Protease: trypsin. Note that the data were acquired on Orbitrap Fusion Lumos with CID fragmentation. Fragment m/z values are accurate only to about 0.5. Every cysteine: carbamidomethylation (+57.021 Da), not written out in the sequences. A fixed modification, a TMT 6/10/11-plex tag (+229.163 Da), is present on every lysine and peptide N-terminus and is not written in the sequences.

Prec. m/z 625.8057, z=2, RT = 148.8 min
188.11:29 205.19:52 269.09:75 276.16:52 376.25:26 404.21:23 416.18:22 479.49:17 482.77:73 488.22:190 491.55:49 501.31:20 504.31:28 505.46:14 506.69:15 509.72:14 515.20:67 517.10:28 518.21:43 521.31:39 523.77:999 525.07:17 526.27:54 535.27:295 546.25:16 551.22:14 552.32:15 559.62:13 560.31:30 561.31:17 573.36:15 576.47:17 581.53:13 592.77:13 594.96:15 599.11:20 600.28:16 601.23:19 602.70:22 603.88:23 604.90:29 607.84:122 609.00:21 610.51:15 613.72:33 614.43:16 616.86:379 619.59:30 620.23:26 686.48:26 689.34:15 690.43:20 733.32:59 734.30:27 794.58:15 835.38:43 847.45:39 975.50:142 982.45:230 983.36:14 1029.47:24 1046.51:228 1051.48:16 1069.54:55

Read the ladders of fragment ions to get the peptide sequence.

The precursor at m/z 625.8057 with charge 2+ has a neutral mass of 1249.597 Da.

y series, read from the C-terminus, beginning at water plus a proton (19.018):
y1 205.19: +186.17 = W
y2 276.16: +70.97 = A
y3 404.21: +128.05 = Q
y4 518.21: +114.00 = N
MH+ exceeds the last y ion by 732.39, corresponding to a stretch of undetermined residues

b series from the N-terminal end, starting value H+ (1.007):
b? 620.23: +619.22 = a stretch of undetermined residues
b? 733.32: +113.09 = L/I
b? 847.45: +114.13 = N
b? 975.50: +128.05 = Q
b? 1046.51: +71.01 = A
Gap from the last b ion to MH+ - H2O: 186.08 = W

From these steps alone: (619.22 Da)LNQAW. Any L could be I.

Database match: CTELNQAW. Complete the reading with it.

619.22 = (+229.16)-C(+57.02)TE (calculated 619.284)
Its calculated mass is 1249.596 Da, and the precursor gives 1249.597.

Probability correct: 99%
Labelled peaks:
188.11 → y1-NH3+
205.19 → y1+
276.16 → y2+
404.21 → y3+
501.31 → y4-NH3+
518.21 → y4+
616.86 → prec-H2O++
620.23 → b3+
733.32 → b4+
734.30 → b4+ iso1
847.45 → b5+
975.50 → b6+
1029.47 → b7-NH3+
1046.51 → b7+